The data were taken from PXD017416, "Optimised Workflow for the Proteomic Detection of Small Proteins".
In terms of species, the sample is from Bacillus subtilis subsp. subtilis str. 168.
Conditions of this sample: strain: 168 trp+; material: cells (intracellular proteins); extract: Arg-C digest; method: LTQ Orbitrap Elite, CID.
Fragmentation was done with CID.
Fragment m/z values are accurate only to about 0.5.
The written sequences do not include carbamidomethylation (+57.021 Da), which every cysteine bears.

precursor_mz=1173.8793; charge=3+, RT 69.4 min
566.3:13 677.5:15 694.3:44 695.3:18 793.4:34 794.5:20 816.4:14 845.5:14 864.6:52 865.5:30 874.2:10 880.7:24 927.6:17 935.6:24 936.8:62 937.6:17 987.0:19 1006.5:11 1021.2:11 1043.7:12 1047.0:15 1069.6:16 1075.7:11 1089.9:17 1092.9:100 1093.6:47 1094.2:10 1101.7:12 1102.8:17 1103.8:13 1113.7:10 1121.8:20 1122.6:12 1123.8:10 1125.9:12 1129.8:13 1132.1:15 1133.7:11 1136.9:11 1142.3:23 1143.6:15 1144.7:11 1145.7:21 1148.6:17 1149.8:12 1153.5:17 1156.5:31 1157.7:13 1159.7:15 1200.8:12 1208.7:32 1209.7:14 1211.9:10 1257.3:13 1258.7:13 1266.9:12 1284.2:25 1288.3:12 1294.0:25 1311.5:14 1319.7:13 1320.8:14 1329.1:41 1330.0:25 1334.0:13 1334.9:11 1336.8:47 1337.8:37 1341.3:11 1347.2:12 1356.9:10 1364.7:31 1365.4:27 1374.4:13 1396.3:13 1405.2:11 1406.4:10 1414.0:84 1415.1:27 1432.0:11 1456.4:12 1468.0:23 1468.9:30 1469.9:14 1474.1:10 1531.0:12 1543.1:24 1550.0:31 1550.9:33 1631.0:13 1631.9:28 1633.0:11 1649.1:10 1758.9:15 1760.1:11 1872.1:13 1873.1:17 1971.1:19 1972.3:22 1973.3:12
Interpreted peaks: {"566.3": "y4", "694.3": "y5 +Q", "793.4": "y6 +V", "864.6": "y7 +A", "935.6": "y8 +A", "1006.5": "y9 +A", "1121.8": "y10 +D", "1208.7": "y11 +S", "1336.8": "y12 +Q", "1550.0": "y14 +NV", "845.5": "b7", "1148.6": "b9 +FR", "1320.8": "b11 +DG", "1468.0": "b12 +F", "1631.0": "b13 +Y", "1758.9": "b14 +Q", "1872.1": "b15 +I", "936.8": "b15++", "1971.1": "b16 +V", "1092.9": "b18++ +NV", "1156.5": "b19++ +Q", "1329.1": "b23++", "1414.0": "b25++ +AV", "1319.7": "y12-NH3 or b23-H2O++", "695.3": "y5 13C", "794.5": "y6 13C", "865.5": "y7 13C", "1122.6": "y10 13C", "1209.7": "y11 13C", "1337.8": "y12 13C", "1550.9": "y14 13C", "1972.3": "b16 13C"}
ID: [+26.0157]-LAYEINDFRDGFYQIVNVQSDAAAVQEFDR
Confidence in the match: 60%
Alternatives: none found